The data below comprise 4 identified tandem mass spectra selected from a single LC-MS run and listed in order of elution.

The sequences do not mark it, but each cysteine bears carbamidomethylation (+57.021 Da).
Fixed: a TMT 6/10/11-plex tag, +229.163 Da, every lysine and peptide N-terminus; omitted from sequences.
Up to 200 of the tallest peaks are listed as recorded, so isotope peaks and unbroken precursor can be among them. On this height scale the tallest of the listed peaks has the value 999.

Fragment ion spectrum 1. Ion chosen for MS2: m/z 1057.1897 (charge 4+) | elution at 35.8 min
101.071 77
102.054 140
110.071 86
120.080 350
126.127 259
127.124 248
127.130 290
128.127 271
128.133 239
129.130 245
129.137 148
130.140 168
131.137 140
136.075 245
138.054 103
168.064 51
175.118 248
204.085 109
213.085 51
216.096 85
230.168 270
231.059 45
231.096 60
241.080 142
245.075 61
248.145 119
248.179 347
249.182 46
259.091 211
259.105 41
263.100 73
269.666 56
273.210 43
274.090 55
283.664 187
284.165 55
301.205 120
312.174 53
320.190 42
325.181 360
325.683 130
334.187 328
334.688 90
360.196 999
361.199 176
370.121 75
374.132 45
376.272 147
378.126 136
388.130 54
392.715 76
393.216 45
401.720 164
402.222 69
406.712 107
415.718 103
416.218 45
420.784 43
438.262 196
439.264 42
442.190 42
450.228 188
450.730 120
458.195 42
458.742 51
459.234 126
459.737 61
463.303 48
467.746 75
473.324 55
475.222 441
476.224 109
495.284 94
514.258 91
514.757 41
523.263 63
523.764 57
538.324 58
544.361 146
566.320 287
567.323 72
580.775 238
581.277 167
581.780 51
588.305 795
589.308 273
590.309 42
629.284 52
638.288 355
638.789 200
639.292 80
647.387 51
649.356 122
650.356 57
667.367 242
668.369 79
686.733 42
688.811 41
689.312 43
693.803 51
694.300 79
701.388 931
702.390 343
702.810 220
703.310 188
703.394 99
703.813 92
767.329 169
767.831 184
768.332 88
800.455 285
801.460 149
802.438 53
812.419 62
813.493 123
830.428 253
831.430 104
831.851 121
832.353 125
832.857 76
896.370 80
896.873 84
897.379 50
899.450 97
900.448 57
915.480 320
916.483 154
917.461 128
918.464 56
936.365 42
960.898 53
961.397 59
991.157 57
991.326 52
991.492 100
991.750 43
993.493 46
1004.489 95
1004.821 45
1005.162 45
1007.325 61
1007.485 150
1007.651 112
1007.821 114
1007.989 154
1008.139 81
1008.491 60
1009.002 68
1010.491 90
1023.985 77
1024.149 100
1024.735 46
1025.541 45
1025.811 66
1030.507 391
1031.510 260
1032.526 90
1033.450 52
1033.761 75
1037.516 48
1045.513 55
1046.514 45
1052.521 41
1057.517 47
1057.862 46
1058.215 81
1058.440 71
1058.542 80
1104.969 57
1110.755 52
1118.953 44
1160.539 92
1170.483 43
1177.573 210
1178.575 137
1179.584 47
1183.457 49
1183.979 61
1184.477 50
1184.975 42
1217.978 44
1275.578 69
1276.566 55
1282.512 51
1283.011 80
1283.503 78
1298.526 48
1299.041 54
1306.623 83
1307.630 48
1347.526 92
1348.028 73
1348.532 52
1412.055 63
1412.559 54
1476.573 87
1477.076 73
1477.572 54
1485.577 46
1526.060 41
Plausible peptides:
1. AHGATYSQDDEEEEECRES[Phospho]EEEEFDDVIIN[Deamidated]GQR | probable, 90%
Molecular formula: C166[13C]4H255N45[15N]O76PS
Backbone bonds with an ion: 26 of 32
Protein match: NF-kappa-B inhibitor beta (nfkbib, B3DJC4)
Marked peaks: 101.07 = imm. Q; 102.05 = imm. E; 110.07 = imm. H; 120.08 = imm. F; 126.13 = reporter ion; 127.12 = reporter ion; 127.13 = reporter ion; 128.13 = reporter ion; 128.13 = reporter ion; 129.13 = reporter ion; 129.14 = reporter ion; 130.14 = reporter ion; 131.14 = reporter ion; 136.08 = imm. Y; 175.12 = y1; 216.10 = SQ internal; 230.17 = tag ion; 231.06 = DD internal; 231.10 = EE-CO internal; 241.08 = EE-H2O internal; 245.08 = DE internal; 248.15 = b3++; 259.09 = EE internal; 263.10 = FD internal; 273.21 = a1; 283.66 = b4++; 284.17 = b4++ M+1; 301.21 = b1; 325.18 = b5-H2O++; 325.68 = b5-H2O++ M+1; 334.19 = b5++; 334.69 = b5++ M+1; 360.20 = y3; 361.20 = y3 M+1; 370.12 = EEE-H2O internal; 378.13 = FDD internal; 388.13 = EEE internal; 406.71 = b6-H2O++; 415.72 = b6++; 416.22 = b6++ M+1; 438.26 = b2; 439.26 = b2 M+1; 450.23 = b7-H2O++; 450.73 = b7-H2O++ M+1; 458.20 = y4-NH3; 459.23 = b7++; 459.74 = b7++ M+1; 475.22 = y4; 476.22 = y4 M+1; 495.28 = b3; 514.26 = b8-H2O++; 514.76 = b8-H2O++ M+1; 523.26 = b8++; 523.76 = b8++ M+1; 538.32 = a4; 566.32 = b4; 567.32 = b4 M+1; 580.78 = b9++; 581.28 = b9++ M+1; 581.78 = b9++ M+2; 588.31 = y5; 589.31 = y5 M+1; 590.31 = y5 M+2; 629.28 = b10-H2O++; 638.29 = b10++; 638.79 = b10++ M+1; 639.29 = b10++ M+2; 649.36 = b5-H2O; 650.36 = b5-H2O M+1; 667.37 = b5; 668.37 = b5 M+1; 693.80 = b11-H2O++; 694.30 = b11-NH3++; 701.39 = y6; 702.39 = y6 M+1; 702.81 = b11++; 703.31 = b11++ M+1; 703.39 = y6 M+2; 703.81 = b11++ M+2; 767.33 = b12++; 767.83 = b12++ M+1; 768.33 = b12++ M+2; 800.46 = y7; 801.46 = y7 M+1; 802.44 = a6; 812.42 = b6-H2O; 830.43 = b6; 831.43 = b6 M+1; 831.85 = b13++; 832.35 = b13++ M+1; 832.86 = b13++ M+2; 896.37 = b14++; 896.87 = b14++ M+1; 897.38 = b14++ M+2; 899.45 = b7-H2O; 900.45 = b7-H2O M+1; 915.48 = y8; 916.48 = y8 M+1; 917.46 = b7; 918.46 = b7 M+1; 960.90 = b15++; 961.40 = b15++ M+1; 1030.51 = y9; 1031.51 = y9 M+1; 1045.51 = b8; 1046.51 = b8 M+1; 1118.95 = b17++; 1160.54 = b9; 1177.57 = y10; 1178.58 = y10 M+1; 1179.58 = y10 M+2; 1217.98 = y19++; 1275.58 = b10; 1306.62 = y11; 1307.63 = y11 M+1

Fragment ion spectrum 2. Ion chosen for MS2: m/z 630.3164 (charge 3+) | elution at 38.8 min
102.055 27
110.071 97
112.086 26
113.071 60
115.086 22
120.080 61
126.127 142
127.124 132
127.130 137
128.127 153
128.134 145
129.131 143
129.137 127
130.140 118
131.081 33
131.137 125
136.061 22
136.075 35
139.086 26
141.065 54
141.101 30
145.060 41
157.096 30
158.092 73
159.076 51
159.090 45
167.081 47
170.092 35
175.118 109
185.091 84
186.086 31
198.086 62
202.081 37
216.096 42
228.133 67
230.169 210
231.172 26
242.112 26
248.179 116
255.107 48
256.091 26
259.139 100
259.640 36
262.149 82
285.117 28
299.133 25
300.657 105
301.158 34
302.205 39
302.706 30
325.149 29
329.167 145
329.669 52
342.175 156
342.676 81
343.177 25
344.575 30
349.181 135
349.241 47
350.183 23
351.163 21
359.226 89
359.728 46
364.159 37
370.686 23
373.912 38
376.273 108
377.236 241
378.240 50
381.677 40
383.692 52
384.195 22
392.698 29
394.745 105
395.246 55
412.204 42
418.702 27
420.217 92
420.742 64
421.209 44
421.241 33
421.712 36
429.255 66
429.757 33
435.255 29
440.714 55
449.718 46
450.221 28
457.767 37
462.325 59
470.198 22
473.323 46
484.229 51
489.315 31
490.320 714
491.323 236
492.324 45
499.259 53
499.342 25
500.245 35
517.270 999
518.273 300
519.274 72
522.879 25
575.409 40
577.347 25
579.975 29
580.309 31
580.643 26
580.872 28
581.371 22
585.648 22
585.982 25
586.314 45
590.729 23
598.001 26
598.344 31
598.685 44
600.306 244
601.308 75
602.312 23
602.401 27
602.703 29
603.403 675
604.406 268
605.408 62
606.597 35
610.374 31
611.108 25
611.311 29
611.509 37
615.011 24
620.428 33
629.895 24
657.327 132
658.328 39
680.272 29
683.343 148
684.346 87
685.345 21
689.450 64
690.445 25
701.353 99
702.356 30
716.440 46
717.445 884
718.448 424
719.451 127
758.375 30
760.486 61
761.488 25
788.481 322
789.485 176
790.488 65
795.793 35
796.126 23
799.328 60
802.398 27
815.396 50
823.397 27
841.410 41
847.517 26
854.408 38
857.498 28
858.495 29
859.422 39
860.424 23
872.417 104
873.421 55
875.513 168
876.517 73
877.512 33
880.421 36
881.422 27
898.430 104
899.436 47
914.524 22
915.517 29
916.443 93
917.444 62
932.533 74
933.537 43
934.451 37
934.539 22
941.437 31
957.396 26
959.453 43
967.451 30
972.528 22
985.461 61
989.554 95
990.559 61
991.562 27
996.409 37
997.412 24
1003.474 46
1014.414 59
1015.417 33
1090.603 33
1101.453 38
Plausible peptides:
1. FLLNASGGTTT[Phospho]PASSR | confident, 98%
Molecular formula: C75[13C]4H131N21[15N]O29P
Backbone bonds with an ion: 14 of 15
Protein match: ATP-citrate synthase isoform X1 (aclya, A0AC58ILN4)
Cleavage: one end was not made by the enzyme
Marked peaks: 112.09 = imm. R-NH3; 120.08 = imm. F; 126.13 = reporter ion; 127.12 = reporter ion; 127.13 = reporter ion; 128.13 = reporter ion; 128.13 = reporter ion; 129.13 = reporter ion; 129.14 = reporter ion; 130.14 = reporter ion; 131.08 = AS-CO internal; 131.14 = reporter ion; 141.07 = AS-H2O internal; 145.06 = SG internal; 158.09 = y1-NH3; 159.08 = AS internal; 175.12 = y1; 186.09 = NA internal; 198.09 = ASG-H2O internal; 202.08 = SGG internal; 216.10 = ASG internal; 228.13 = LN internal; 230.17 = tag ion; 231.17 = tag ion M+1; 259.14 = y5++; 259.64 = y5++ M+1; 262.15 = y2; 300.66 = y6-H3PO4++; 301.16 = y6-H3PO4++ M+1; 349.18 = y3; 349.24 = a1; 350.18 = y3 M+1; 377.24 = b1; 378.24 = b1 M+1; 420.22 = y4; 462.33 = a2; 470.20 = y9-H2O++; 490.32 = b2; 491.32 = b2 M+1; 492.32 = b2 M+2; 499.26 = y5-H2O; 500.25 = y5-NH3; 517.27 = y5; 518.27 = y5 M+1; 519.27 = y5 M+2; 575.41 = a3; 600.31 = y6-H3PO4; 601.31 = y6-H3PO4 M+1; 602.31 = y6-H3PO4 M+2; 603.40 = b3; 604.41 = b3 M+1; 605.41 = b3 M+2; 680.27 = y6-H2O; 689.45 = a4; 701.35 = y7-H3PO4; 702.36 = y7-H3PO4 M+1; 717.45 = b4; 718.45 = b4 M+1; 719.45 = b4 M+2; 760.49 = a5; 761.49 = a5 M+1; 788.48 = b5; 789.49 = b5 M+1; 790.49 = b5 M+2; 799.33 = y7; 802.40 = y8-H3PO4; 847.52 = a6; 857.50 = b6-H2O; 858.50 = b6-NH3; 859.42 = y9-H3PO4; 860.42 = y9-H3PO4 M+1; 875.51 = b6; 876.52 = b6 M+1; 914.52 = b7-H2O; 915.52 = b7-NH3; 916.44 = y10-H3PO4; 917.44 = y10-H3PO4 M+1; 932.53 = b7; 933.54 = b7 M+1; 934.54 = b7 M+2; 957.40 = y9; 972.53 = b8-NH3; 989.55 = b8; 990.56 = b8 M+1; 991.56 = b8 M+2; 996.41 = y10-H2O; 997.41 = y10-H2O M+1; 1003.47 = y11-H3PO4; 1014.41 = y10; 1015.42 = y10 M+1; 1090.60 = b9; 1101.45 = y11

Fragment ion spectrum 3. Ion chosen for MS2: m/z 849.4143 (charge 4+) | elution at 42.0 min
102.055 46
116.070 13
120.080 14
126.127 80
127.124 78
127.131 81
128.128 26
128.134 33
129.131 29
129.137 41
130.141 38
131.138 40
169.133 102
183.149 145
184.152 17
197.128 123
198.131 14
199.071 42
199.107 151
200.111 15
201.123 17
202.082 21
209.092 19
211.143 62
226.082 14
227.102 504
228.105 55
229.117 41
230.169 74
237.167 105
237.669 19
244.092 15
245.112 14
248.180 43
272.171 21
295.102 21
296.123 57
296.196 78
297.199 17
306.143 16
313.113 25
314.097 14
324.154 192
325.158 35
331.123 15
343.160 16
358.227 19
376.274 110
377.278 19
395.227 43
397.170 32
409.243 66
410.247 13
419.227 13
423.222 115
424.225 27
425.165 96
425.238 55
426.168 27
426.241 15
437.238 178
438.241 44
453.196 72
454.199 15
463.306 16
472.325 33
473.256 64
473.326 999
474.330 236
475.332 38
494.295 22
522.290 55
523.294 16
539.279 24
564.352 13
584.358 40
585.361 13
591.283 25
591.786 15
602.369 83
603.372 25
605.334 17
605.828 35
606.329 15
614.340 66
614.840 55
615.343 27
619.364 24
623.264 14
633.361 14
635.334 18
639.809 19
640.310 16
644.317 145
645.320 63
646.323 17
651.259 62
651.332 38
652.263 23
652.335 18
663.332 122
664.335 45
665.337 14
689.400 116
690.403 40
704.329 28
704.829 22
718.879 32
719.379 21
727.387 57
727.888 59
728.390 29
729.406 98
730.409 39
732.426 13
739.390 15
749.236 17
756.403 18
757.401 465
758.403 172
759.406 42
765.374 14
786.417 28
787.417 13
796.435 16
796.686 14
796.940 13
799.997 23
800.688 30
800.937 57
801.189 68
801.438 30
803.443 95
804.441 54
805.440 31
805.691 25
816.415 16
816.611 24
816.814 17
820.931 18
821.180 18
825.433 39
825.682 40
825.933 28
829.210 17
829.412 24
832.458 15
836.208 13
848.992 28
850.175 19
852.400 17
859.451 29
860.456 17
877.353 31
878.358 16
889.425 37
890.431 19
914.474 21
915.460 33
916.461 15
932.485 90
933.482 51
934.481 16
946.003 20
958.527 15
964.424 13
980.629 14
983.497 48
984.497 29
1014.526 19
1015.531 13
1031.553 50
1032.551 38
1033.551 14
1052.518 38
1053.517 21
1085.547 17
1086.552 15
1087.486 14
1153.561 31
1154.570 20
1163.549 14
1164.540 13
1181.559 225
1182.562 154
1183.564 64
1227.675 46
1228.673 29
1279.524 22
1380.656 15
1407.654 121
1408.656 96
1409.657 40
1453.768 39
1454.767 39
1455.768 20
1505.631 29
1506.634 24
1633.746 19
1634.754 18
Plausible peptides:
1. QN[Deamidated]GNLPES[Phospho]EPEPEPIPEPVVENSEPK | probable, 90%
Molecular formula: C139[13C]8H231N32[15N]2O55P
Backbone bonds with an ion: 17 of 25
Protein match: Ribosome-binding protein 1b (rrbp1b, Q1LXR3)
Marked peaks: 102.06 = imm. E; 126.13 = reporter ion; 127.12 = reporter ion; 127.13 = reporter ion; 128.13 = reporter ion; 128.13 = reporter ion; 129.13 = reporter ion; 129.14 = reporter ion; 130.14 = reporter ion; 131.14 = reporter ion; 169.13 = PV-CO internal; 183.15 = LP-CO internal; 184.15 = LP-CO internal M+1; 197.13 = PV internal; 198.13 = PV internal M+1; 199.11 = PE-CO internal; 200.11 = PE-CO internal M+1; 201.12 = VE-CO internal; 202.08 = NS internal; 209.09 = PE-H2O internal; 211.14 = LP internal; 226.08 = EN-H2O internal; 227.10 = PE internal; 228.11 = PE internal M+1; 229.12 = VE internal; 230.17 = tag ion; 237.17 = y2++; 237.67 = y2++ M+1; 244.09 = EN internal; 296.20 = PVV internal; 297.20 = PVV internal M+1; 306.14 = PEP-H2O internal; 313.11 = ENS-H2O internal; 324.15 = PEP internal; 325.16 = PEP internal M+1; 331.12 = ENS internal; 343.16 = VEN internal; 358.23 = b1; 376.27 = y1; 377.28 = y1 M+1; 423.22 = PEPV internal; 424.23 = PEPV internal M+1; 425.24 = EPVV internal; 426.24 = EPVV internal M+1; 437.24 = PEPI internal; 438.24 = PEPI internal M+1; 453.20 = EPEP internal; 454.20 = EPEP internal M+1; 473.26 = b2; 473.33 = y2; 474.33 = y2 M+1; 475.33 = y2 M+2; 522.29 = PEPVV internal; 523.29 = PEPVV internal M+1; 539.28 = PVVEN internal; 584.36 = y3-H2O; 585.36 = y3-H2O M+1; 602.37 = y3; 603.37 = y3 M+1; 605.33 = y9-H2O++; 605.83 = y9-NH3++; 606.33 = y9-NH3++ M+1; 614.34 = y9++; 614.84 = y9++ M+1; 615.34 = y9++ M+2; 633.36 = PIPEPV internal; 644.32 = b4; 645.32 = b4 M+1; 646.32 = b4 M+2; 651.33 = PEPVVE internal; 652.34 = PEPVVE internal M+1; 663.33 = PEPEPI internal; 664.34 = PEPEPI internal M+1; 665.34 = PEPEPI internal M+2; 689.40 = y4; 690.40 = y4 M+1; 718.88 = y11-NH3++; 719.38 = y11-NH3++ M+1; 727.39 = y11++; 727.89 = y11++ M+1; 728.39 = y11++ M+2; 729.41 = a5; 730.41 = a5 M+1; 739.39 = b5-H2O; 749.24 = PES[Phospho]EPE internal; 757.40 = b5; 758.40 = b5 M+1; 759.41 = b5 M+2; 786.42 = y5-NH3; 787.42 = y5-NH3 M+1; 803.44 = y5; 804.44 = y5 M+1; 805.44 = y5 M+2; 832.46 = y13++; 914.47 = y6-H2O; 915.46 = y6-NH3; 916.46 = y6-NH3 M+1; 932.49 = y6; 933.48 = y6 M+1; 934.48 = y6 M+2; 983.50 = b7; 984.50 = b7 M+1; 1014.53 = y7-NH3; 1015.53 = y7-NH3 M+1; 1031.55 = y7; 1032.55 = y7 M+1; 1033.55 = y7 M+2; 1052.52 = b8-H3PO4; 1053.52 = b8-H3PO4 M+1; 1181.56 = b9-H3PO4; 1182.56 = b9-H3PO4 M+1; 1183.56 = b9-H3PO4 M+2; 1227.68 = y9; 1228.67 = y9 M+1; 1279.52 = b9; 1407.65 = b11-H3PO4; 1408.66 = b11-H3PO4 M+1; 1409.66 = b11-H3PO4 M+2; 1453.77 = y11; 1454.77 = y11 M+1; 1455.77 = y11 M+2; 1505.63 = b11; 1506.63 = b11 M+1; 1633.75 = b13-H3PO4; 1634.75 = b13-H3PO4 M+1

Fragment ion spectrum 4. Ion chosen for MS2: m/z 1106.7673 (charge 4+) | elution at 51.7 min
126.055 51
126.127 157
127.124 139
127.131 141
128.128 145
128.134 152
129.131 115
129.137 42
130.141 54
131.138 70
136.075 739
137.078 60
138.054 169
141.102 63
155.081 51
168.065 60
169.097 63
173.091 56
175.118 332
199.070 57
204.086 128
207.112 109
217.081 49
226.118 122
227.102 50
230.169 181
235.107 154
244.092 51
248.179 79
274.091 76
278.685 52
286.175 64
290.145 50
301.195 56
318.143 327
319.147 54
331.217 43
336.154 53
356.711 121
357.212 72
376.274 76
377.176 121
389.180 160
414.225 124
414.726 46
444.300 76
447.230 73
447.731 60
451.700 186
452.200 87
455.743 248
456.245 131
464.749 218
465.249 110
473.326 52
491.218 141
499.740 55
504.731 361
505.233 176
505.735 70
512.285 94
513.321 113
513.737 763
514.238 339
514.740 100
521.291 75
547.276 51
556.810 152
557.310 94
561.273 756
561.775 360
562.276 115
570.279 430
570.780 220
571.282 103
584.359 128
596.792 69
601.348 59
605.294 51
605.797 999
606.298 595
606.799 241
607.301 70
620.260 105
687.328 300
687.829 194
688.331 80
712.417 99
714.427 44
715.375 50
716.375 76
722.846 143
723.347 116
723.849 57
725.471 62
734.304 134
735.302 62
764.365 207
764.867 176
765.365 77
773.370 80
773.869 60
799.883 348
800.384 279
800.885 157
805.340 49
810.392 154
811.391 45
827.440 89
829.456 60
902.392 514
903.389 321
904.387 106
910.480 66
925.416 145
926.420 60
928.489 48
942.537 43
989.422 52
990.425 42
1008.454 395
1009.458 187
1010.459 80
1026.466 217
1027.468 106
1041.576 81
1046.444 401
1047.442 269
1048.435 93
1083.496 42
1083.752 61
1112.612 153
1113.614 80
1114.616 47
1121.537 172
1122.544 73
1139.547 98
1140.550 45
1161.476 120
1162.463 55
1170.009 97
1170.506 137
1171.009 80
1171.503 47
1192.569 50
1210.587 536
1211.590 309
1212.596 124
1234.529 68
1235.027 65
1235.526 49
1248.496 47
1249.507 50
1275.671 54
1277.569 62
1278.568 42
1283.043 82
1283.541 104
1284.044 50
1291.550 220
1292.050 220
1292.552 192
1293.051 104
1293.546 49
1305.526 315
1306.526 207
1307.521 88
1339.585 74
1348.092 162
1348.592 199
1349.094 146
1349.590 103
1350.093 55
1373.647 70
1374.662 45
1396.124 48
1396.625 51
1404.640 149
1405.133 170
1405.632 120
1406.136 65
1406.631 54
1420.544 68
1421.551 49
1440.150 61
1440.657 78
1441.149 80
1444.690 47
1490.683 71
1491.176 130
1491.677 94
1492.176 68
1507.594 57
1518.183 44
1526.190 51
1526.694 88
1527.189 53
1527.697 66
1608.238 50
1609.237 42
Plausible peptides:
1. TIS[Phospho]AQDTLAYATALLNEKDQSGSSN[Deamidated]GSDGSPANENSDR | probable, 90%
Molecular formula: C172[13C]8H290N49[15N]2O76P
Backbone bonds with an ion: 30 of 37
Protein match: Ubiquitin carboxyl-terminal hydrolase 24 (usp24, F1Q6K1)
Marked peaks: 126.13 = reporter ion; 127.12 = reporter ion; 127.13 = reporter ion; 128.13 = reporter ion; 128.13 = reporter ion; 129.13 = reporter ion; 129.14 = reporter ion; 130.14 = reporter ion; 131.14 = reporter ion; 136.08 = imm. Y; 137.08 = imm. Y M+1; 141.10 = PA-CO internal; 155.08 = AT-H2O internal; 169.10 = PA internal; 173.09 = AT internal; 175.12 = y1; 199.07 = DT-H2O internal; 207.11 = AY-CO internal; 217.08 = DT internal; 230.17 = tag ion; 235.11 = AY internal; 244.09 = QD internal; 286.18 = TLA internal; 290.15 = y2; 318.14 = YAT-H2O internal; 319.15 = YAT-H2O internal M+1; 331.22 = b1; 336.15 = YAT internal; 357.21 = ATAL internal; 377.18 = y3; 444.30 = b2; 451.70 = y8++; 452.20 = y8++ M+1; 491.22 = y4; 513.32 = b3-H3PO4; 584.36 = b4-H3PO4; 601.35 = NEK internal; 620.26 = y5; 712.42 = b5-H3PO4; 714.43 = LNEK internal; 716.38 = NEKD internal; 734.30 = y6; 735.30 = y6 M+1; 805.34 = y7; 810.39 = b5; 811.39 = b5 M+1; 827.44 = b6-H3PO4; 902.39 = y8; 903.39 = y8 M+1; 904.39 = y8 M+2; 925.42 = b6; 926.42 = b6 M+1; 928.49 = b7-H3PO4; 989.42 = y9; 990.43 = y9 M+1; 1008.45 = b7-H2O; 1009.46 = b7-H2O M+1; 1010.46 = b7-H2O M+2; 1026.47 = b7; 1027.47 = b7 M+1; 1041.58 = b8-H3PO4; 1046.44 = y10; 1047.44 = y10 M+1; 1112.61 = b9-H3PO4; 1113.61 = b9-H3PO4 M+1; 1114.62 = b9-H3PO4 M+2; 1121.54 = b8-H2O; 1122.54 = b8-H2O M+1; 1139.55 = b8; 1140.55 = b8 M+1; 1161.48 = y11; 1170.01 = y21++; 1170.51 = y21++ M+1; 1171.01 = y21++ M+2; 1171.50 = y21++ M+3; 1192.57 = b9-H2O; 1210.59 = b9; 1211.59 = b9 M+1; 1212.60 = b9 M+2; 1234.53 = y22++; 1235.03 = y22++ M+1; 1235.53 = y22++ M+2; 1248.50 = y12; 1249.51 = y12 M+1; 1275.67 = b10-H3PO4; 1283.04 = y23-NH3++; 1283.54 = y23-NH3++ M+1; 1284.04 = y23-NH3++ M+2; 1291.55 = y23++; 1292.05 = y23++ M+1; 1292.55 = y23++ M+2; 1293.05 = y23++ M+3; 1305.53 = y13; 1306.53 = y13 M+1; 1307.52 = y13 M+2; 1339.59 = y24-NH3++; 1348.09 = y24++; 1348.59 = y24++ M+1; 1349.09 = y24++ M+2; 1349.59 = y24++ M+3; 1373.65 = b10; 1396.12 = y25-NH3++; 1396.63 = y25-NH3++ M+1; 1404.64 = y25++; 1405.13 = y25++ M+1; 1405.63 = y25++ M+2; 1406.14 = y25++ M+3; 1420.54 = y14; 1421.55 = y14 M+1; 1440.15 = y26++; 1440.66 = y26++ M+1; 1441.15 = y26++ M+2; 1444.69 = b11; 1490.68 = y27++; 1491.18 = y27++ M+1; 1491.68 = y27++ M+2; 1492.18 = y27++ M+3; 1507.59 = y15; 1526.19 = y28++; 1526.69 = y28++ M+1; 1527.19 = y28++ M+2; 1527.70 = y28++ M+3

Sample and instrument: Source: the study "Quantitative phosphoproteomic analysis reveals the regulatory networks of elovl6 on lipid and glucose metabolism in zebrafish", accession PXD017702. The sample originates from Danio rerio. The sample: material: liver; extract: IMAC phosphopeptide enrichment; tmt mix: wild type and elovl6 knockout livers. Digestion protease: trypsin. Spectra from Q Exactive Plus, fragmentation method HCD.